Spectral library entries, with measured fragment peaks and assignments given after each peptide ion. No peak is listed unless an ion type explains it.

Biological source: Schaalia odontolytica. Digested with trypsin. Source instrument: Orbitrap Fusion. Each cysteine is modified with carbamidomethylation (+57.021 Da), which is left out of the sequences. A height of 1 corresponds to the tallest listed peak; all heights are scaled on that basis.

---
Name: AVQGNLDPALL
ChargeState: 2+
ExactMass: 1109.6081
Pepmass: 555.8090
peaks:
  132.102: 0.144  # y1+
  143.118: 0.463  # a2+
  171.113: 0.162  # b2+
  245.185: 0.146  # y2+
  583.319: 0.165  # b6+
  681.319: 1.000  # b7-NH3+
  698.346: 0.442  # b7+
  795.397: 0.201  # b8+
  849.410: 0.134  # b9-NH3+
  866.440: 0.652  # b9+
Posterior probability: 99%